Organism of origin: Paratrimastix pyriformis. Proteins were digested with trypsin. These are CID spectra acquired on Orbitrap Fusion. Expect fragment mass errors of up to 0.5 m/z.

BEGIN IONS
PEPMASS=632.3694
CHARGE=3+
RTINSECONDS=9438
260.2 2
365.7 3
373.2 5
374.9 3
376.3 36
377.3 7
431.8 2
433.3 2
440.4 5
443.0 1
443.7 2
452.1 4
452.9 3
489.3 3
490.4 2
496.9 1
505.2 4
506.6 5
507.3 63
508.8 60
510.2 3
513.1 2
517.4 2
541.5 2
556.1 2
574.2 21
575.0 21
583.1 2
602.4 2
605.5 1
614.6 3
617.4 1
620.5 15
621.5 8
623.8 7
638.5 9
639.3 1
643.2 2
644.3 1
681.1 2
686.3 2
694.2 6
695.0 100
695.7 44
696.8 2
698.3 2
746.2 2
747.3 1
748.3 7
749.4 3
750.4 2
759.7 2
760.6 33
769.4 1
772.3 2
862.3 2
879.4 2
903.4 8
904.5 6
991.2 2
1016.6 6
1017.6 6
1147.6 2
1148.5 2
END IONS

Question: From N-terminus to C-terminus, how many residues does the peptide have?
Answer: Number of residues: 12.

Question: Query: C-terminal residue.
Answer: It is lysine (K).

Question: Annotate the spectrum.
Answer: y4++ at 374.9; y1 at 376.3; b1 at 377.3; y5++ at 440.4; y2-H2O at 489.3; b2 at 505.2; y2 at 507.3; b7++ at 508.8; b8++ at 574.2; y3 at 620.5; y3 isotope at 621.5; b9++ or y9-H2O++ at 638.5; b10++ at 695.0; y10++ at 695.7; b11++ at 760.6; b6 at 903.4; b7 at 1016.6; b8 at 1147.6

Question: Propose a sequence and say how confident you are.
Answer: (tmt)-FQPSTILMQLMK(tmt) [0.99]

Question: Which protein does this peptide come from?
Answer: B30.2/SPRY domain-containing protein (PAPYR_5405, A0ABQ8UJ90), residues 275 to 286.

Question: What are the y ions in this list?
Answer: y1, y2, y3, y4, y5 and y10.

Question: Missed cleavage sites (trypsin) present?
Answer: It has none.

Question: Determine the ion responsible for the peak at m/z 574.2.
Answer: That peak, m/z 574.2, is b8++: the first 8 residues (FQPSTILM), charge 2+.